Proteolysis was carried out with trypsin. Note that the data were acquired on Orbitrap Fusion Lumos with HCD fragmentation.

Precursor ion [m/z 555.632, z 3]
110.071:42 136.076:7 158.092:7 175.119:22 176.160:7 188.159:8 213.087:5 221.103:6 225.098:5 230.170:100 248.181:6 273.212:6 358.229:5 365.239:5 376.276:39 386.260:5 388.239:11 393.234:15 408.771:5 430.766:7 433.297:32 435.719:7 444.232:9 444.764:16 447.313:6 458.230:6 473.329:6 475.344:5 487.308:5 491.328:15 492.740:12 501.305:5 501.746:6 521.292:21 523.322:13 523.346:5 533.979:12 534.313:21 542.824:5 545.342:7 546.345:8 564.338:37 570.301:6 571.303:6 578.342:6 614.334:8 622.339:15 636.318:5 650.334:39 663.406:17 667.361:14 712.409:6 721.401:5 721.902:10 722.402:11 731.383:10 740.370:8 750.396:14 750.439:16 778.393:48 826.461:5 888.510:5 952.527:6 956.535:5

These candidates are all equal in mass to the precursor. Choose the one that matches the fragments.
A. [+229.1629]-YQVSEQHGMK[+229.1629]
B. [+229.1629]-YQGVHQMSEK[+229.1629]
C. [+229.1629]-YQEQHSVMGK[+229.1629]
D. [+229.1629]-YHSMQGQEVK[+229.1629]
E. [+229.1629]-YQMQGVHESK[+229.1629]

[+229.1629]-YQEQHSVMGK[+229.1629] (C).

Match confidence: high, 99%
Peak annotations: tag ion at 230.170, b4+ at 778.393, imm. H at 110.071, b3+ at 650.334, y1+ at 376.276, y3+ at 564.338, y2+ at 433.297, b2+ at 521.292, y4+ at 663.406, y5+ at 750.439, b1+ at 393.234, a3+ at 622.339, a4+ at 750.396, b6-H2O++ at 492.740, imm. Y at 136.076, b5++ at 458.230, b6++ at 501.746, internal-HS at 225.098, a1+ at 365.239